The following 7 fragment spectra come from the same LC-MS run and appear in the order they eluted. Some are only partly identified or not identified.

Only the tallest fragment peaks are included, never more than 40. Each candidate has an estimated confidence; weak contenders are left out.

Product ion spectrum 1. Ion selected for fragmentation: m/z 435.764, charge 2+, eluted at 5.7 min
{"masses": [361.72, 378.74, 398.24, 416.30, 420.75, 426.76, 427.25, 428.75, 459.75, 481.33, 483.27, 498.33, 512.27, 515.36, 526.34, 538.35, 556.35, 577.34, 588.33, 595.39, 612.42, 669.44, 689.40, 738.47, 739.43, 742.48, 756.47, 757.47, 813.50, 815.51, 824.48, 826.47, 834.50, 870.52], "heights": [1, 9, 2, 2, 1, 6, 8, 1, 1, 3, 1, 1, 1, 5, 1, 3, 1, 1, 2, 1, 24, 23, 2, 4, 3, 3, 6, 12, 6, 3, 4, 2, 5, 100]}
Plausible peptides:
1. GGSGPVRKL 99%
Explained intensity: 81%
Peak assignments:
416.30: y3 +RKL
515.36: y4 +V
612.42: y5 +P
669.44: y6 +G
756.47: y7 +S
378.74: y7²⁺
813.50: y8 +G
739.43: b8
595.39: y5-NH3
738.47: y7-H2O
398.24: y8-H2O²⁺
426.76: p-H2O²⁺
427.25: p-NH3²⁺
870.52: p
481.33: internal-PVRK

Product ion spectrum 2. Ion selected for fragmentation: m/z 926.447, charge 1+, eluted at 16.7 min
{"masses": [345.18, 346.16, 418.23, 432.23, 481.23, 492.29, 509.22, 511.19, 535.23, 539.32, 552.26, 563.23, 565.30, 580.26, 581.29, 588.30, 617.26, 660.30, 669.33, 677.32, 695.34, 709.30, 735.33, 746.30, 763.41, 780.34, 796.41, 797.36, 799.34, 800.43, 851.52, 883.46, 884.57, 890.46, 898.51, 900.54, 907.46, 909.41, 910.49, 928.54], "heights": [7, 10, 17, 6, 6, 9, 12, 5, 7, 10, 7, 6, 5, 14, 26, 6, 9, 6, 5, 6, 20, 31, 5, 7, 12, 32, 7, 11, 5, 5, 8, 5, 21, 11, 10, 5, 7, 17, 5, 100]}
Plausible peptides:
1. CKNYAEAK 98%
Explained intensity: 41%
Peak assignments:
418.23: y4
581.29: y5 +Y
695.34: y6 +N
346.16: b3 +CKN
509.22: b4 +Y
580.26: b5 +A
709.30: b6 +E
780.34: b7 +A
677.32: y6-H2O
563.23: b5-NH3
481.23: a4
552.26: a5
909.41: p-NH3

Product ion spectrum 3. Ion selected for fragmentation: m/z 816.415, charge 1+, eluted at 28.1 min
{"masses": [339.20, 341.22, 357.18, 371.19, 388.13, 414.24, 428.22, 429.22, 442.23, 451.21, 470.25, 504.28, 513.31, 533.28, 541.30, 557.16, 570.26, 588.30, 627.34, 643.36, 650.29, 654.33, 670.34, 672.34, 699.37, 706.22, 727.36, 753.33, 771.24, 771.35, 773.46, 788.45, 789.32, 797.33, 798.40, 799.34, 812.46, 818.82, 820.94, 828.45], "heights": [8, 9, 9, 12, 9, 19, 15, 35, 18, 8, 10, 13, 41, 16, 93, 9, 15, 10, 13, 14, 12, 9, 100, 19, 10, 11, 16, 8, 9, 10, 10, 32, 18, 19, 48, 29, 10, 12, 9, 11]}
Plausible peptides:
1. VEAAVAEGA 50%
2. VEAAGLEGA 20%
3. IQEAVEGA 20%
More than one peptide fits the precursor and some of the fragments.
Peak assignments for the leading candidate:
588.30: y7
371.19: b4
470.25: b5 +V
541.30: b6 +A
670.34: b7 +E
727.36: b8 +G
428.22: y5-H2O
513.31: a6
699.37: a8
798.40: p-H2O
357.18: internal-VAEG

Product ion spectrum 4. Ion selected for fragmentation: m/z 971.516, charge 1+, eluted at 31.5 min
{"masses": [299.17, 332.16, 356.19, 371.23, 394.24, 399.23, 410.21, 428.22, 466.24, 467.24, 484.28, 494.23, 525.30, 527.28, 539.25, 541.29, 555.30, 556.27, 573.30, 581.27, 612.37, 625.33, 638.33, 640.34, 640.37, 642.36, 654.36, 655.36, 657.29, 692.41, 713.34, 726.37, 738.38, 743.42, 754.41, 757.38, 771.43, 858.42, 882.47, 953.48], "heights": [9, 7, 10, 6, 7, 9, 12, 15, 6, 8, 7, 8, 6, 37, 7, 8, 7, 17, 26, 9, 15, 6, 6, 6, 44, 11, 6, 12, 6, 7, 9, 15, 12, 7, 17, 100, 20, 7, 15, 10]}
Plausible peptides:
1. VEAVQLNQA 95%
Explained intensity: 47%
Peak assignments:
332.16: y3 +NQA
573.30: y5 +QL
743.42: y7 +AV
399.23: b4
527.28: b5 +Q
640.37: b6 +L
754.41: b7 +N
882.47: b8 +Q
428.22: y4-NH3
556.27: y5-NH3
655.36: y6-NH3
726.37: y7-NH3
371.23: a4
612.37: a6
299.17: internal-AVQ
356.19: internal-QLN

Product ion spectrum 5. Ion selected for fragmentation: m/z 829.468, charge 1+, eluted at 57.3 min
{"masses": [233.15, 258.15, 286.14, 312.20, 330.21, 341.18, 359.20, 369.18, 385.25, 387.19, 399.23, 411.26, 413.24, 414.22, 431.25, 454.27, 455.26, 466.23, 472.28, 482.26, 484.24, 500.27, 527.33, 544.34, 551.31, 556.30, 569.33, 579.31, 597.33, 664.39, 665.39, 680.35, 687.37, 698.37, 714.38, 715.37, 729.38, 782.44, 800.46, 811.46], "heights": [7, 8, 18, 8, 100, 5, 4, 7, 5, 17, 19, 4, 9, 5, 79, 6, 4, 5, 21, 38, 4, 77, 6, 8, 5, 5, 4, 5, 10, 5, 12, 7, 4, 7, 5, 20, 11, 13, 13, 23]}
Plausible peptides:
1. DGLITPTI 95%
Explained intensity: 73%
Peak assignments:
233.15: y2 +TI
330.21: y3 +P
431.25: y4 +T
544.34: y5 +I
286.14: b3 +DGL
399.23: b4 +I
500.27: b5 +T
597.33: b6 +P
698.37: b7 +T
312.20: y3-H2O
413.24: y4-H2O
482.26: b5-H2O
579.31: b6-H2O
258.15: a3
472.28: a5
569.33: a6
811.46: p-H2O
385.25: internal-GLIT

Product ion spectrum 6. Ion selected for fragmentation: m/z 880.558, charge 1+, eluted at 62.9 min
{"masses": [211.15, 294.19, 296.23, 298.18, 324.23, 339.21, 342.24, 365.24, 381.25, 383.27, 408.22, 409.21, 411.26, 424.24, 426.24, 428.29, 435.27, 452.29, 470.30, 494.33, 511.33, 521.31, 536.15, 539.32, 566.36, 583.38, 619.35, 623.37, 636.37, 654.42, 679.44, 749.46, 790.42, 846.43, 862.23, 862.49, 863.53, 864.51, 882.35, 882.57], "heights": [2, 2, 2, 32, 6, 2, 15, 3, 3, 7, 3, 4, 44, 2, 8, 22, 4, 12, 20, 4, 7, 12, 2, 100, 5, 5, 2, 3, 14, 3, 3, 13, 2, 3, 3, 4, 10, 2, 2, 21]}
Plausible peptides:
1. SPLLQPII 95%
Explained intensity: 75%
Peak assignments:
342.24: y3 +PII
470.30: y4 +Q
583.38: y5 +L
298.18: b3 +SPL
411.26: b4 +L
539.32: b5 +Q
636.37: b6 +P
749.46: b7 +I
324.23: y3-H2O
452.29: y4-H2O
566.36: y5-NH3
679.44: y6-NH3
521.31: b5-H2O
619.35: b6-NH3
383.27: a4
511.33: a5
863.53: p-NH3
211.15: internal-PL
339.21: internal-LQP

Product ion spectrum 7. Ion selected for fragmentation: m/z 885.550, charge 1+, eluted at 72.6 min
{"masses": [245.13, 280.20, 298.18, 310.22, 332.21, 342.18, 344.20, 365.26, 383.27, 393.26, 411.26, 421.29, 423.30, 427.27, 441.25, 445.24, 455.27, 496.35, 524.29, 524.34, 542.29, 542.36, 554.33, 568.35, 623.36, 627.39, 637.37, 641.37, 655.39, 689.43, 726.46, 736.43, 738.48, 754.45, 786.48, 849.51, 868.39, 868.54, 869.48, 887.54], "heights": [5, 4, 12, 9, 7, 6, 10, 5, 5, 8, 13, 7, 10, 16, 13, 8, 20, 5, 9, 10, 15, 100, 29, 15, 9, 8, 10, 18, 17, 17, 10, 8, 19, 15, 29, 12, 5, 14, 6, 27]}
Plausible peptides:
1. VPFPISLI 98%
Explained intensity: 68%
Peak assignments:
332.21: y3 +SLI
542.36: y5 +PI
689.43: y6 +F
786.48: y7 +P
344.20: b3 +VPF
441.25: b4 +P
554.33: b5 +I
641.37: b6 +S
754.45: b7 +L
524.34: y5-H2O
623.36: b6-H2O
736.43: b7-H2O
726.46: a7
868.54: p-NH3
245.13: internal-PF
298.18: internal-PIS
342.18: internal-PFP
411.26: internal-PISL
445.24: internal-FPIS
455.27: internal-PFPI
542.29: internal-PFPIS
655.39: internal-PFPISL

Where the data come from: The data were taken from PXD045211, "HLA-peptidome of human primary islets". Source organism: Homo sapiens. Islets lysed by bead beating in IGEPAL buffer; HLA-I complexes immunoprecipitated with W6/32 beads, peptides acid-eluted, 5 kDa filtered, C18 cleaned; nanoElute Aurora C18 60 min gradient on timsTOF SCP, DDA-PASEF. Conditions of this sample: material: pancreatic islets; clinical group: non-diabetic donor; treatment: none (untreated); extract: HLA class I-bound peptides (W6/32 immunoprecipitation). Digestion: none; peptides measured without protease treatment. Run on timsTOF SCP.